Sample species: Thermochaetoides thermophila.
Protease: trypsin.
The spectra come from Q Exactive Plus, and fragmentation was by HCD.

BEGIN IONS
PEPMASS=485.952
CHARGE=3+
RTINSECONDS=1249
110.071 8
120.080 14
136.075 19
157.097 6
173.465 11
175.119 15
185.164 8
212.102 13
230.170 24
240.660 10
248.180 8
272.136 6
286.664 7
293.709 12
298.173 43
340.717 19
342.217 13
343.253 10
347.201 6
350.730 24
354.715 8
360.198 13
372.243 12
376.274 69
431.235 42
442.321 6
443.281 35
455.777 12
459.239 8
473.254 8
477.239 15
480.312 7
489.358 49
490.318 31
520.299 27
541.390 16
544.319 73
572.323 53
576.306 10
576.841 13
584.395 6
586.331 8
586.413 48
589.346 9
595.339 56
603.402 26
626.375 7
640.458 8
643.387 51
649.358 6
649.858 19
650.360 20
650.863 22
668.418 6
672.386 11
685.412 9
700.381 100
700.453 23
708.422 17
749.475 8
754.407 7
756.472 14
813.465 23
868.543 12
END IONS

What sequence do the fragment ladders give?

The 3+ precursor ion, m/z 485.952, has neutral mass 1454.834 Da.

y ladder, read from the C-terminal end, beginning with water plus a proton (19.018):
y1 175.119: +156.101 = R
y3 360.198: +185.079 = maybe A + N, or G + Q; order not shown
y4 431.235: +71.037 = A
y5 544.319: +113.084 = L/I
y6 643.387: +99.068 = V
y7 756.472: +113.085 = L/I
Delta mass, final y ion to intact peptide (MH+): 699.37 = an unread stretch

Start at 1.007 (a proton) and follow the b series from the N-terminus:
b2 372.243: +371.236 = tentatively A + A, after taking off the terminal +229.16
b3 443.281: +71.038 = A
b4 572.323: +129.042 = E
b5 700.381: +128.058 = Q
b6 813.465: +113.084 = L/I

Together the steps give <gap 371.236>AEQLVLA<gap 185.079>R, with each open stretch written as its mass. Each L may be isoleucine.

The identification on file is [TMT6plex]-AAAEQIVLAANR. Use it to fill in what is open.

Gap 371.236 -> [TMT6plex]-AA (371.237)
Gap 185.079 -> AN (185.080)
Whole peptide: calculated 1454.841 Da, measured 1454.834.

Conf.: firm
Ion assignments: 175.119 y1, 360.198 y3, 431.235 y4, 544.319 y5, 643.387 y6, 756.472 y7, 372.243 b2, 443.281 b3, 572.323 b4, 700.381 b5, 813.465 b6, 272.136 y2-NH3, 672.386 a5, 230.170 intact tag